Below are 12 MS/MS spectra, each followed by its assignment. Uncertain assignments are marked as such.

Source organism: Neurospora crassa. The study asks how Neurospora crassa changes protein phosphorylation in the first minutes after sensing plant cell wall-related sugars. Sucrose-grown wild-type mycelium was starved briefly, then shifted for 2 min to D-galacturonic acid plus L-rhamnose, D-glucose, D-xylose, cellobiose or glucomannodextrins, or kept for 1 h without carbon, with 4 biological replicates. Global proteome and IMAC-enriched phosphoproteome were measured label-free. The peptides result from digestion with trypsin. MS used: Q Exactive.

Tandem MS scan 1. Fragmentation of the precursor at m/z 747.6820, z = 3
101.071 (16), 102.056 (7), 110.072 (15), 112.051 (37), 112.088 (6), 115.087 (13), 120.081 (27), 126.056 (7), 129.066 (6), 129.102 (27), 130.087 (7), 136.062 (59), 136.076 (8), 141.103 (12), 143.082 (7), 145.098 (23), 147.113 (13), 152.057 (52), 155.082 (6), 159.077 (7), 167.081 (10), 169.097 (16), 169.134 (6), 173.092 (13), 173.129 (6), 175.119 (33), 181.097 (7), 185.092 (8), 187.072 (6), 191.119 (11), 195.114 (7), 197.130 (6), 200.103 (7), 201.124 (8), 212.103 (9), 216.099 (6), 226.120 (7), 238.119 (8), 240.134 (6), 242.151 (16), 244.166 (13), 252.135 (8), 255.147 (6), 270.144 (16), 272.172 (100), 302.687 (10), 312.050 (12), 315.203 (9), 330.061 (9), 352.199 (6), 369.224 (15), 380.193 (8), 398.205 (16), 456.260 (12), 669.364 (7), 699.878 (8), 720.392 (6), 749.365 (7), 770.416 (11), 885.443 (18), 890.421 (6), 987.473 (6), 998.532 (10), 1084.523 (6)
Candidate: TAGSTRYPNSLNVQS[Phospho]PTDPR (prob. 50%); TAGSTRYPNS[Phospho]LNVQSPTDPR (prob. 5%)
Precursor neutral mass: 2240.024 Da
Ions assigned for the first candidate: 272.17 y2, 175.12 y1, 145.10 a2, 101.07 imm. Q, 173.09 b2, 212.10 b3-H2O, 136.08 imm. Y, 255.15 y2-NH3, 216.10 internal AGS, 112.09 imm. R-NH3, 155.08 b2-H2O

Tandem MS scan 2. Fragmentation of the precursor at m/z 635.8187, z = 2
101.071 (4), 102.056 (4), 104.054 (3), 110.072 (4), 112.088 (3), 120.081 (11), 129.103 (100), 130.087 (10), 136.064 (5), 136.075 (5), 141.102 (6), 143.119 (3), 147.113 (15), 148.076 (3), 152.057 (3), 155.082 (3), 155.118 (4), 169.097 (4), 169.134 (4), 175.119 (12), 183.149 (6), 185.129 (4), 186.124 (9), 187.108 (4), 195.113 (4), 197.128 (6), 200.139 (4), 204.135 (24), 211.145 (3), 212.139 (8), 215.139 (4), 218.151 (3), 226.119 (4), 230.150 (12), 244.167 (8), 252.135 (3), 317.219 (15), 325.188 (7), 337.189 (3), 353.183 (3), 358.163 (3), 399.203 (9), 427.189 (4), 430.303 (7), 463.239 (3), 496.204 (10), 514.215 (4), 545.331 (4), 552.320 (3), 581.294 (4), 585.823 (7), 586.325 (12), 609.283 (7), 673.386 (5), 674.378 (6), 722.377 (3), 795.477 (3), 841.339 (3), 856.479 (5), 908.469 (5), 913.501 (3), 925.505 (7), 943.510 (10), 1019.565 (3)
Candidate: TKSS[Phospho]LEDILGK (prob. 70%); TKS[Phospho]SLEDILGK (prob. 30%)
Source protein: Spindle pole body-associated protein cut12 domain-containing protein (NCU01186, Q1K850)
Protein positions: 603-613
Species: Neurospora crassa
Precursor neutral mass: 1269.623 Da
Ions assigned for the first candidate: 129.10 y1-H2O, 204.14 y2, 317.22 y3, 147.11 y1, 230.15 b2, 943.51 y9-H3PO4, 130.09 y1-NH3, 186.12 y2-H2O, 212.14 b2-H2O, 430.30 y4, 674.38 y6, 856.48 y8-H3PO4, 102.06 imm. E, 187.11 y2-NH3, 545.33 y5, 841.34 b7, 358.16 internal LED

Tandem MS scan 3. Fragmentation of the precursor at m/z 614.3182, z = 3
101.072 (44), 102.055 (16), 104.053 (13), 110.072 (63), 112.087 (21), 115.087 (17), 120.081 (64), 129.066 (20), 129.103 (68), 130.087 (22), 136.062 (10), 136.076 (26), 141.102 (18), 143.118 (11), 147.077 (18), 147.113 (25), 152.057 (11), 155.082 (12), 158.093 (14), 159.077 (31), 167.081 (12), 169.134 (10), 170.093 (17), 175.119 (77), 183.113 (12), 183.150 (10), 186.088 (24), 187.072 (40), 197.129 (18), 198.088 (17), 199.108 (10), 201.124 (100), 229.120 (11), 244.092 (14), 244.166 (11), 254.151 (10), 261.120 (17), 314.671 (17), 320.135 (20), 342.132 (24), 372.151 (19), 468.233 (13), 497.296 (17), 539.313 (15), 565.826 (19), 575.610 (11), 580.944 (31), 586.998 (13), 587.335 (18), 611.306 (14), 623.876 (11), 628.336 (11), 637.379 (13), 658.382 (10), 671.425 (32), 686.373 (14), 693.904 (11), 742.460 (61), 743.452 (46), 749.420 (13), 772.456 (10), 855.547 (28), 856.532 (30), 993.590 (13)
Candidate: DIQAS[Phospho]PGVHINEIIVR (prob. 99%)
Formula: C77H130N23O27P
Precursor error: +4.5 ppm
Share of listed intensity explained: 34%
Source protein: Phosphomevalonate kinase (NCU08671, Q7S8W4)
Protein positions: 41-56
Species: Neurospora crassa
Precursor neutral mass: 1839.933 Da
Ions assigned: 201.12 a2, 175.12 y1, 110.07 imm. H, 743.45 y6, 101.07 imm. Q, 856.53 y7, 112.09 imm. R-NH3, 497.30 y8++, 102.06 imm. E, 158.09 y1-NH3, 993.59 y8, 693.90 y13-H3PO4++, 229.12 b2, 623.88 y11++, 658.38 y12-H3PO4++, 254.15 internal PGV

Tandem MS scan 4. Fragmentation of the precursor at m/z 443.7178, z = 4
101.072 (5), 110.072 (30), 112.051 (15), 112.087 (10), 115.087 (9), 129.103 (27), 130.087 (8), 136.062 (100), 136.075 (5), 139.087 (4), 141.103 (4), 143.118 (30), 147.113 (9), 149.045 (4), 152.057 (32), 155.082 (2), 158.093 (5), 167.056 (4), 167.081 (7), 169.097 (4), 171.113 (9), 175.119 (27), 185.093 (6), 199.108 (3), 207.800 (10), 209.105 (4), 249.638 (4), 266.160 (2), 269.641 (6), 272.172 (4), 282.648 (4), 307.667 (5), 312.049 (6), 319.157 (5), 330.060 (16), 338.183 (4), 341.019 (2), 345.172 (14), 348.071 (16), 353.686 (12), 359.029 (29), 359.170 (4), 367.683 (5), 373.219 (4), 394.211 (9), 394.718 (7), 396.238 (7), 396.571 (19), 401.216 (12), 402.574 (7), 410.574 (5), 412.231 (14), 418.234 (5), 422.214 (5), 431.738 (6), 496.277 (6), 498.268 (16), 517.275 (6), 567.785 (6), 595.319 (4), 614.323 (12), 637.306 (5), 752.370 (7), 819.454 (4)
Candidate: AVGAT[Phospho]PAAHKSSPPSASR (prob. 30%); AVGATPAAHKSS[Phospho]PPSASR (prob. 25%); AVGATPAAHKS[Phospho]SPPSASR (prob. 5%)
Precursor neutral mass: 1770.842 Da
Ions assigned for the first candidate: 143.12 a2, 110.07 imm. H, 175.12 y1, 614.32 y6, 112.09 imm. R-NH3, 171.11 b2, 517.28 y5, 307.67 y6++, 158.09 y1-NH3

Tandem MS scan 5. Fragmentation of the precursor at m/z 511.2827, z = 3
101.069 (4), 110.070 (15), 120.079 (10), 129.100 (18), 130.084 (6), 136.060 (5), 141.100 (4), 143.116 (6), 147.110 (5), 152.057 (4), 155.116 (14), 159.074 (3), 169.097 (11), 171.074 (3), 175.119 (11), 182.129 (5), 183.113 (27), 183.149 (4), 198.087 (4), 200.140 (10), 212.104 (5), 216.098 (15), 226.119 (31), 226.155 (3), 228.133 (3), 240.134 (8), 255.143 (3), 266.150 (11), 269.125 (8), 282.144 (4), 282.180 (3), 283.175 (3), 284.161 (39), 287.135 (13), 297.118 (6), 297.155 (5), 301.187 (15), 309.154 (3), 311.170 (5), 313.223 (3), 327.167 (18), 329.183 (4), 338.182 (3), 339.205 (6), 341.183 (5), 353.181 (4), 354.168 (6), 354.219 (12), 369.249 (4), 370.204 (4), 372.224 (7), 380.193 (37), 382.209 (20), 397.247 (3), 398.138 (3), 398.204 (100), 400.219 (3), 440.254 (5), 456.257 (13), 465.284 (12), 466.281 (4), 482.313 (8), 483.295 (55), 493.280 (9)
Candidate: RISLLAAS[Phospho]ALPSPR (prob. 55%)
Precursor neutral mass: 1530.826 Da
Ions assigned: 456.26 y4, 175.12 y1, 255.14 y2-NH3

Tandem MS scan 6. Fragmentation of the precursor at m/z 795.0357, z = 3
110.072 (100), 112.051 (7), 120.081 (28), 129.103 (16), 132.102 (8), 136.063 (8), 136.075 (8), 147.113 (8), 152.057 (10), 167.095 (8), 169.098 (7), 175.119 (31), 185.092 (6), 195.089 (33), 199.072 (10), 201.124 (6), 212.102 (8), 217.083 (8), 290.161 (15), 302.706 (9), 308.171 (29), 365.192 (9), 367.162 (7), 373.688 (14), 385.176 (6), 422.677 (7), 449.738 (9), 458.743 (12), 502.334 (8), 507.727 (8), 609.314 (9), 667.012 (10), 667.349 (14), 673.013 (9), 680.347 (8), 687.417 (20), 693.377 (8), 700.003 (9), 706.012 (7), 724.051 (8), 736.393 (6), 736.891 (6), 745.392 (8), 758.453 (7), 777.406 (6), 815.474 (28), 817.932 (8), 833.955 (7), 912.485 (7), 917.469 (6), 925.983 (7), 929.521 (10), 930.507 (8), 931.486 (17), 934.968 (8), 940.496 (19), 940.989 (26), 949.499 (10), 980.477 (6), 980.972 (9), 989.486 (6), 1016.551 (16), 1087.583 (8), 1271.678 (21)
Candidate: LGHGSS[Phospho]LRGS[Phospho]PSASNGAGQTLLR (prob. 65%); LGHGS[Phospho]SLRGS[Phospho]PSASNGAGQTLLR (prob. 35%)
Source protein: ubiquitinyl hydrolase 1 (NCU00480, Q7RWU7)
Protein positions: 1290-1312
Species: Neurospora crassa
Precursor neutral mass: 2382.085 Da
Ions assigned for the first candidate: 110.07 imm. H, 195.09 internal GH, 175.12 y1, 308.17 b3, 815.47 y8, 1271.68 y13, 687.42 y6, 1016.55 y10, 290.16 b3-H2O, 929.52 y9, 365.19 b4, 1087.58 y11, 507.73 b10-H3PO4++, 502.33 y4, 758.45 y7, 833.96 y17-H3PO4++, 912.49 y9-NH3, 185.09 internal PS, 777.41 y16-H3PO4++, 989.49 y20-H3PO4++

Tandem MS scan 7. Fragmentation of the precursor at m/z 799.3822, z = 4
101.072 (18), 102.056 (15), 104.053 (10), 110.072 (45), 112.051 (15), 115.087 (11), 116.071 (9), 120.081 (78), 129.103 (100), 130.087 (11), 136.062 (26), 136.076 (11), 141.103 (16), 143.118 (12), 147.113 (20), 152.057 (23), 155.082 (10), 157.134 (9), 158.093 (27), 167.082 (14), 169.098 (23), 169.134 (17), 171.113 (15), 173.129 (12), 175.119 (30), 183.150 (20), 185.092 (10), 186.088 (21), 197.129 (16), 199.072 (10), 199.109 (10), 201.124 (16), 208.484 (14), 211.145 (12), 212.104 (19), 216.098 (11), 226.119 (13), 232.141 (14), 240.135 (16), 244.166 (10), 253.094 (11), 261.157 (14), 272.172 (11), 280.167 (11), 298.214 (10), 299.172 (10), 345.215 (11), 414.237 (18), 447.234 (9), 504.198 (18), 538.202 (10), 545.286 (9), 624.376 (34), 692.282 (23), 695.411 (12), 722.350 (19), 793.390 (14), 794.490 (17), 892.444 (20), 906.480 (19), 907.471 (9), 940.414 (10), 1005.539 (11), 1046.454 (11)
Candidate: DHHNPM[Oxidation]EDTAPIKFDDPNLVVAPLS[Phospho]PTK (prob. 90%)
Formula: C137H213N36O48PS
Precursor error: +6.4 ppm
Share of listed intensity explained: 41%
Source protein: Extragenic suppressor of kinetochore protein 1 (NCU15835, V5IMC7)
Protein positions: 520-547
Species: Neurospora crassa
Precursor neutral mass: 3193.500 Da
Ions assigned: 129.10 y1-H2O, 120.08 imm. F, 110.07 imm. H, 624.38 y6-H3PO4, 147.11 y1, 722.35 y6, 414.24 y4-H3PO4, 504.20 b4, 794.49 y8-H3PO4, 102.06 imm. E, 793.39 y7, 695.41 y7-H3PO4, 130.09 y1-NH3, 345.22 y3, 253.09 b2, 104.05 imm. M, 538.20 b9-H2O++, 940.41 b16++, 116.07 y2-NH3++

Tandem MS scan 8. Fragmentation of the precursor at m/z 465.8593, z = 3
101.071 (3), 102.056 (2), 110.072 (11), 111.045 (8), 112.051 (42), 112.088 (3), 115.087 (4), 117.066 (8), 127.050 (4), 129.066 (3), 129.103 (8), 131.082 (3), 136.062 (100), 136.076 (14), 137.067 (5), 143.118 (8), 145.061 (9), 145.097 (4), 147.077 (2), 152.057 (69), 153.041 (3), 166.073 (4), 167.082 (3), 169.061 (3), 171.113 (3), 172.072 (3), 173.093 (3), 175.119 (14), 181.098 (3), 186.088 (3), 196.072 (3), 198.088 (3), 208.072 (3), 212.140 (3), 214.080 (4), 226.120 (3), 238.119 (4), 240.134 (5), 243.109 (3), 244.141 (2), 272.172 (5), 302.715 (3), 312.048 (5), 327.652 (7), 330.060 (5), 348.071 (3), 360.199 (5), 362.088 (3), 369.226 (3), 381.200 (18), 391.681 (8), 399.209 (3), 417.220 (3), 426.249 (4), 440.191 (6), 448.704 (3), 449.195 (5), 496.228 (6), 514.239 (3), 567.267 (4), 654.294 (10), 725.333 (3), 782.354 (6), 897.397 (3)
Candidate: GSSGLNGASADHS[Phospho]R (prob. 70%); GSSGLNGAS[Phospho]ADHSR (prob. 25%)
Source protein: MIF4G domain-containing protein (NCU07868, U9WGE0)
Protein positions: 78-91
Species: Neurospora crassa
Precursor neutral mass: 1394.556 Da
Ions assigned for the first candidate: 381.20 y3-H3PO4, 175.12 y1, 110.07 imm. H, 654.29 y6-H3PO4, 145.06 b2, 117.07 a2, 391.68 y8-H3PO4++, 327.65 y6-H3PO4++, 496.23 y4-H3PO4, 782.35 y8-H3PO4, 567.27 y5-H3PO4, 127.05 b2-H2O, 214.08 b3-H2O, 112.09 imm. R-NH3, 243.11 internal NGA, 448.70 y9-H3PO4++, 725.33 y7-H3PO4, 244.14 y2-H3PO4

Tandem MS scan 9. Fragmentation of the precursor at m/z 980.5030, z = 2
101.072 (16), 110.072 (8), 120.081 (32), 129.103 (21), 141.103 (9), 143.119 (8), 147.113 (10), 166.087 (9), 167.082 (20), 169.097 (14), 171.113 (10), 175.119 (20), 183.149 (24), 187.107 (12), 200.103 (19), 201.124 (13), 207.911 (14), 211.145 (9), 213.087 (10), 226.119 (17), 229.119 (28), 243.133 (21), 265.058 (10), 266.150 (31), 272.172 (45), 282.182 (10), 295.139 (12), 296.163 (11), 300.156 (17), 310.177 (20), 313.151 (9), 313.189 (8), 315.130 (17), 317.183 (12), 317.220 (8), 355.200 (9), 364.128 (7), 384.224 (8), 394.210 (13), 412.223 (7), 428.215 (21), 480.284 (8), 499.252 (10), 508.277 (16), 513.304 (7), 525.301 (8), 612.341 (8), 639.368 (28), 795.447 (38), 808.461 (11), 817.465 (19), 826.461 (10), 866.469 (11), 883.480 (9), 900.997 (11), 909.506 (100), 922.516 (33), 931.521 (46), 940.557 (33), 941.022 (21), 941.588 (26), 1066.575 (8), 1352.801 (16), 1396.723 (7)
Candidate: LDAQLAALSLGTS[Phospho]PNRPR (prob. 85%); LDAQLAALSLGT[Phospho]SPNRPR (prob. 10%)
Formula: C80H139N26O29P
Precursor error: -1.2 ppm
Share of listed intensity explained: 28%
Source protein: Uncharacterized protein (NCU03681, Q1K809)
Protein positions: 225-242
Species: Neurospora crassa
Precursor neutral mass: 1958.991 Da
Ions assigned for the first candidate: 931.52 precursor-H3PO4++, 272.17 y2, 229.12 b2, 639.37 y5, 428.22 b4, 175.12 y1, 817.47 y16-H3PO4++, 300.16 b3, 315.13 internal DAQ, 101.07 imm. Q, 201.12 a2, 866.47 b9-NH3, 1066.58 y10-H3PO4, 313.19 internal AQL, 612.34 b6, 384.22 internal AQLA

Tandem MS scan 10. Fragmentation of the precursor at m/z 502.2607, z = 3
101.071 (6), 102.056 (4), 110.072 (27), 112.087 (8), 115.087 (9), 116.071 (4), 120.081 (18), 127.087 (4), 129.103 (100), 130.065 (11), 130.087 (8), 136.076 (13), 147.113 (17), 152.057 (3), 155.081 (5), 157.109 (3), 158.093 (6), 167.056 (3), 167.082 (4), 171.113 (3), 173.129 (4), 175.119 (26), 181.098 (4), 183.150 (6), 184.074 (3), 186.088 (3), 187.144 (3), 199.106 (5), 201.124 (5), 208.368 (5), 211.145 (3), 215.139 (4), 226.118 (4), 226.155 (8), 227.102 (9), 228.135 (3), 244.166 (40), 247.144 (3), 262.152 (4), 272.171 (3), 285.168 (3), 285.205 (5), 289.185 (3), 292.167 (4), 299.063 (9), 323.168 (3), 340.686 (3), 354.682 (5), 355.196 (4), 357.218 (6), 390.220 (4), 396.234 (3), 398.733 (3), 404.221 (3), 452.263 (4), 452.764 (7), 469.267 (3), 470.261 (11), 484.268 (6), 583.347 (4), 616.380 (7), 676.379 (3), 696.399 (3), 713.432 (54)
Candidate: RKS[Phospho]WGQVLPEPK (prob. 90%)
Formula: C65H106N19O20P
Precursor error: +0.2 ppm
Share of listed intensity explained: 39%
Source protein: Transcriptional activator hac1 (NCU01856, Q7SHF0)
Protein positions: 94-105
Species: Neurospora crassa
Precursor neutral mass: 1503.760 Da
Ions assigned: 129.10 y1-H2O, 244.17 y2, 147.11 y1, 470.26 y4, 130.09 y1-NH3, 112.09 imm. R-NH3, 226.16 y2-H2O, 101.07 imm. Q, 285.21 b2, 355.20 y3-H2O, 102.06 imm. E, 583.35 y5, 469.27 b8-H3PO4++

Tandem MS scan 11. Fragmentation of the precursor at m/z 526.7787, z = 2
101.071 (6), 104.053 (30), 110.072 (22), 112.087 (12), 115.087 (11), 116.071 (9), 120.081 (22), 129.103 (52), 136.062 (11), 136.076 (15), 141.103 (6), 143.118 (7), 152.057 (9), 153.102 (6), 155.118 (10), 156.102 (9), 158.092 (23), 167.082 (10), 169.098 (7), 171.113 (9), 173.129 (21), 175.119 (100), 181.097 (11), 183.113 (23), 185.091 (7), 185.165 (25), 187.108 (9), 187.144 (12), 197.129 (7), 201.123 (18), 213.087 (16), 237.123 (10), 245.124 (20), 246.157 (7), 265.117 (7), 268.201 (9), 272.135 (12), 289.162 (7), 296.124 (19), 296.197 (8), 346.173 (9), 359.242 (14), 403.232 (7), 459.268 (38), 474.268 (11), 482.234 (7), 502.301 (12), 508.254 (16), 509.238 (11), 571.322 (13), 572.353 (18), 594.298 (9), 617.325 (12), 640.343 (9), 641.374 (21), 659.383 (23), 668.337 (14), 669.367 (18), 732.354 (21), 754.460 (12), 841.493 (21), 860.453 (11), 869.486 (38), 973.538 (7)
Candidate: LSIS[Phospho]LGINR (prob. 80%); LS[Phospho]ISLGINR (prob. 15%)
Source protein: Phospholipid-binding protein (NCU02026, Q1K923)
Protein positions: 549-557
Species: Neurospora crassa
Precursor neutral mass: 1051.543 Da
Ions assigned for the first candidate: 175.12 y1, 459.27 y4, 183.11 b2-H2O, 158.09 y1-NH3, 841.49 y8-H3PO4, 641.37 y6-H3PO4, 173.13 a2, 201.12 b2, 572.35 y5, 112.09 imm. R-NH3, 754.46 y7-H3PO4, 272.14 y2-NH3, 296.20 b3-H2O, 289.16 y2

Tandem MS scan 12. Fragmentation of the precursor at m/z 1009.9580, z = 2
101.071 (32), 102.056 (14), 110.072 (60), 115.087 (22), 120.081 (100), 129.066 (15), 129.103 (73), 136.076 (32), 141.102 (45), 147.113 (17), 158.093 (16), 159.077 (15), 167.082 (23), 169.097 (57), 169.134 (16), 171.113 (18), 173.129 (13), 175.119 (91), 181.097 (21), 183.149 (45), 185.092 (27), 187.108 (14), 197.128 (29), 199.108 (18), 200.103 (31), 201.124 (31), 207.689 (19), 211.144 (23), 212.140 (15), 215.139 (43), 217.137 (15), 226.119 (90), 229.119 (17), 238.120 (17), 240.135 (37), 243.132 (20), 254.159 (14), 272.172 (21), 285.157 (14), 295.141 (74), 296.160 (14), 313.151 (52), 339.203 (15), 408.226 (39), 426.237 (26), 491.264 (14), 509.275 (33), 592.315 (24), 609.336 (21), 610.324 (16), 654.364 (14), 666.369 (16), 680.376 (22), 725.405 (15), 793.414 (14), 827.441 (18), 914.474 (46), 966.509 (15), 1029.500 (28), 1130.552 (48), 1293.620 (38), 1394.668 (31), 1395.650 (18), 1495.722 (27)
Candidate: S[Phospho]VGSLTTYTDSFASSFIR (prob. 70%); SVGS[Phospho]LTTYTDSFASSFIR (prob. 30%)
Source protein: Guanine nucleotide exchange factor LTE1 (NCU03379, V5IQW9)
Protein positions: 1139-1156
Species: Neurospora crassa
Precursor neutral mass: 2017.901 Da
Ions assigned for the first candidate: 120.08 imm. F, 175.12 y1, 226.12 b3-H3PO4, 169.10 b2-H3PO4, 313.15 b4-H3PO4, 1130.55 y10, 914.47 y8, 215.14 internal LT, 1293.62 y11, 136.08 imm. Y, 201.12 internal SL, 1394.67 y12, 197.13 internal LT-H2O, 1029.50 y9, 1495.72 y13, 426.24 b5-H3PO4, 592.32 y5-NH3, 680.38 y6, 609.34 y5, 827.44 y7, 158.09 y1-NH3, 159.08 internal AS, 173.13 internal SL-CO